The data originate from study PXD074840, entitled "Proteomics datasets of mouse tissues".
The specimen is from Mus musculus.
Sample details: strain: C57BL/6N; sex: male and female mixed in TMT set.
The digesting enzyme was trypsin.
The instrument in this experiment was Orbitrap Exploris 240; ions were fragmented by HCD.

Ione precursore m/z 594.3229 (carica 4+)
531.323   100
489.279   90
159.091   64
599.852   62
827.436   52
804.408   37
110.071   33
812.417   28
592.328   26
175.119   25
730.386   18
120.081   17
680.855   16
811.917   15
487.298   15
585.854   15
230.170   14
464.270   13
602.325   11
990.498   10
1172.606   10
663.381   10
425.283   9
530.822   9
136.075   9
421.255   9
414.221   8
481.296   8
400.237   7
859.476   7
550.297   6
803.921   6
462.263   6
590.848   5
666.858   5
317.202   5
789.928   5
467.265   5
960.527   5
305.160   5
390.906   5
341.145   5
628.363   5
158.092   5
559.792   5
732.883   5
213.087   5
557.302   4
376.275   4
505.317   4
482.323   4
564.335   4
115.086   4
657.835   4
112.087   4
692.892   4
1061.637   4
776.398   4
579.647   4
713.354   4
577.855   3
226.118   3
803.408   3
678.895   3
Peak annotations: 110.071 Imm-H, 112.087 Imm-R-NH3, 136.075 Imm-Y, 158.092 y1-NH3, 159.091 Imm-W, 175.119 y1, 213.087 int(PD), 226.118 int(PQ), 230.170 intact tag, 341.145 int(PQD), 400.237 b6 3+, 414.221 y7 2+, 425.283 b3 2+, 462.263 b7 3+, 487.298 y4, 531.323 b5 2+, 590.848 b6-H2O 2+, 599.852 b6 2+, 602.325 y5, 692.892 b7 2+, 713.354 y6-NH3, 730.386 y6, 827.436 y7, 990.498 y8, 1061.637 b5
Match: (+229.16)-YK(+229.16)VPDHWYPQDLQAR
How sure: secure, 99%
Mods: a TMT 6/10/11-plex tag on the N-terminus and a TMT 6/10/11-plex tag on K2; Calculated monoisotopic mass: 2373.2635 Da; Error: -0.4 ppm; Intensity explained: 53%; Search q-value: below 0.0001; From protein: Glutathione S-transferase theta-1 (Gstt1, Q64471); Position in protein: 78-92; Taxon: Mus musculus; Precursor neutral mass: 2373.262 Da; Order not fixed by the main ion series: Y1-V3, P4-D5, L12-A14